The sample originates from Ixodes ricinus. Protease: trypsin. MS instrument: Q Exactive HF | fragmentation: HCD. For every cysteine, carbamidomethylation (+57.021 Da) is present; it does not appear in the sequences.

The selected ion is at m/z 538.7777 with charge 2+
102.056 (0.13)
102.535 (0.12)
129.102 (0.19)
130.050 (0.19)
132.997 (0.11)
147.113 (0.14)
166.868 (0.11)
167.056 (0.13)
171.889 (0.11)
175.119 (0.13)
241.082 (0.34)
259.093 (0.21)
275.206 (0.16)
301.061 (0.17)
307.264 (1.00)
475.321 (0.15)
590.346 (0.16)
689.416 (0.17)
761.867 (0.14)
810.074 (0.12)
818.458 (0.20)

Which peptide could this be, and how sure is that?
(ac)-SEEVDTVKK
Estimated confidence: 0.99

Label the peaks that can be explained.
102.06: a1, 129.10: y1-H2O, 130.05: b1, 147.11: y1, 241.08: b2-H2O, 259.09: b2, 275.21: y2, 475.32: y4, 590.35: y5, 689.42: y6, 818.46: y7

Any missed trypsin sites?
Uncut after K8; total 1.

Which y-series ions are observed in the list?
y1, y2, y4, y5, y6 and y7.

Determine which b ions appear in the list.
b1 and b2.